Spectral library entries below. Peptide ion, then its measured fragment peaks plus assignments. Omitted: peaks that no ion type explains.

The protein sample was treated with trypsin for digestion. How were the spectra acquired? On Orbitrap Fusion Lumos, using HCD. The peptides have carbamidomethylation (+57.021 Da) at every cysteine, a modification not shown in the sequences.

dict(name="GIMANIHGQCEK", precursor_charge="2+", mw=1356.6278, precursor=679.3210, mass=[101.0713, 104.0532, 110.0717, 129.1026, 130.0867, 143.1183, 147.1132, 171.1133, 258.1458, 302.1546, 317.1290, 436.1875, 528.7502, 583.2938, 594.2709, 621.2685, 670.8124, 737.3790, 758.3276, 871.4118, 985.4549, 1056.4919, 1187.5336], RelativeIntensity=[6.95, 19.59, 29.34, 100.00, 17.58, 51.31, 30.10, 13.02, 5.75, 15.25, 10.44, 7.73, 14.26, 5.36, 23.21, 39.45, 5.07, 7.07, 49.62, 13.10, 16.42, 15.54, 9.43], ann=["Imm-Q", "Imm-M", "Imm-H", "y1-H2O+", "y1-NH3+", "a2+", "y1+", "b2+", "y2-H2O+", "b3+", "internal MAN", "y3+", "y9++", "b6-NH3+", "y10++", "y5+", "parent-NH3++", "b7+", "y6+", "y7+", "y8+", "y9+", "y10+"])
Conf.: 99%

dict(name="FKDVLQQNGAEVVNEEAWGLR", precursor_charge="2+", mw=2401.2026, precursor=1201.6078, mass=[120.0811, 159.0920, 175.1193, 276.1716, 343.1626, 345.2255, 391.1989, 490.2641, 531.3047, 575.3561, 602.3448, 603.3496, 974.4722, 1073.5380, 1172.6033, 1192.6040, 1193.1010, 1301.6473, 1429.7102, 1543.7484, 1544.7568], RelativeIntensity=[31.83, 18.23, 100.00, 17.50, 25.71, 35.49, 31.92, 36.47, 17.52, 17.39, 20.74, 21.73, 40.56, 35.85, 30.19, 24.67, 41.18, 24.69, 23.07, 22.01, 32.16], ann=["Imm-F", "Imm-W", "y1+", "b2+", "internal VNE", "y3+", "b3+", "b4+", "y4+", "a5+", "y5+", "b5+", "y8+", "y9+", "y10+", "parent-H2O++", "parent-NH3++", "y11+", "y13+", "y14+", "y14+ isotope"])
Conf.: 99%

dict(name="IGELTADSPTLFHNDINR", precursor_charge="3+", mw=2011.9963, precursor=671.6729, mass=[120.0812, 143.1183, 145.0977, 171.1133, 173.0927, 175.1195, 187.0719, 187.1446, 197.1290, 215.1398, 243.1347, 272.1615, 288.1201, 289.1631, 300.1564, 384.6924, 385.2461, 401.2044, 402.2474, 413.2407, 496.2788, 517.2745, 613.8191, 631.3176, 648.3288, 648.8286, 657.3353, 665.6705, 705.8430, 706.3434, 714.8488, 741.8586, 750.3690, 768.3762, 791.8859, 792.3864, 800.8912, 848.4270, 857.4330, 915.4445, 921.9536, 941.4599, 950.4648, 1028.5282, 1129.5770, 1226.6292, 1313.6580, 1428.6847], RelativeIntensity=[17.81, 8.78, 4.51, 38.09, 5.68, 8.53, 11.88, 5.15, 6.35, 14.51, 9.66, 7.80, 5.72, 4.66, 89.84, 5.45, 10.60, 10.82, 13.40, 11.91, 7.52, 5.70, 39.21, 18.03, 4.11, 4.86, 53.86, 5.17, 4.64, 5.44, 43.14, 4.64, 56.74, 32.47, 9.06, 9.61, 100.00, 6.81, 33.81, 31.91, 8.40, 8.72, 40.97, 7.31, 4.97, 20.62, 6.48, 3.90], ann=["Imm-F", "a2+", "internal TA-CO", "b2+", "internal TA", "y1+", "internal GE", "internal LT-CO", "internal LT-H2O", "internal LT", "internal EL", "a3+", "internal TAD", "y2+", "b3+", "y6++", "a4+", "internal GELT", "y3+", "b4+", "b5-H2O+", "y4+", "y10++", "y5+", "y11-H2O++", "y11-NH3++", "y11++", "parent-H2O+++", "y12-H2O++", "y12-H2O++ isotope", "y12++", "y13-NH3++", "y13++", "y6+", "y14-H2O++", "y14-H2O++ isotope", "y14++", "y15-H2O++", "y15++", "y7+", "y16++", "y17-H2O++", "y17++", "y8+", "y9+", "y10+", "y11+", "y12+"])
Conf.: 99%

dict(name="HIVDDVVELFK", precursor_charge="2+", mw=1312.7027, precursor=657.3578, mass=[102.0552, 110.0716, 120.0811, 129.1025, 130.0866, 147.1131, 223.1559, 251.1509, 294.1821, 407.2669, 536.3099, 679.3432, 778.4100, 907.4541, 1063.5699], RelativeIntensity=[15.99, 56.74, 100.00, 67.43, 25.10, 42.02, 79.93, 42.43, 16.78, 10.04, 8.48, 13.39, 8.45, 13.02, 27.29], ann=["Imm-E", "Imm-H", "Imm-F", "y1-H2O+", "y1-NH3+", "y1+", "a2+", "b2+", "y2+", "y3+", "y4+", "b6+", "b7+", "b8+", "y9+"])
Conf.: 99%

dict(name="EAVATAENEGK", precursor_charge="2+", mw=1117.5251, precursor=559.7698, mass=[84.0448, 84.0811, 102.0553, 129.1026, 130.0867, 143.1184, 147.1133, 171.1133, 173.0926, 183.0770, 201.0875, 204.1348, 272.1610, 282.1457, 300.1562, 315.1673, 333.1778, 353.1827, 371.1931, 373.1732, 374.6786, 401.1917, 410.1975, 447.2209, 450.7260, 454.2308, 550.7671, 576.2636, 647.3007, 730.3387, 731.3290, 748.3480, 801.3737, 819.3850, 918.4530], RelativeIntensity=[4.42, 8.88, 5.84, 21.18, 3.37, 13.04, 9.17, 13.40, 49.68, 35.52, 68.85, 15.59, 4.43, 47.66, 26.42, 5.36, 9.47, 12.84, 6.40, 3.86, 6.90, 14.49, 4.10, 17.93, 20.06, 15.27, 3.27, 28.47, 70.21, 5.02, 3.88, 100.00, 12.94, 98.63, 21.83], ann=["Imm-E-H2O", "Imm-K-NH3", "a1+", "y1-H2O+", "y1-NH3+", "internal AV-CO", "y1+", "internal AV", "a2+", "b2-H2O+", "b2+", "y2+", "a3+", "b3-H2O+", "b3+", "y3-H2O+", "y3+", "b4-H2O+", "b4+", "internal ATAE", "y7++", "y8-H2O++", "y8++", "y4+", "y9-H2O++", "b5-H2O+", "parent-H2O++", "y5+", "y6+", "y7-H2O+", "y7-NH3+", "y7+", "y8-H2O+", "y8+", "y9+"])
Conf.: 99%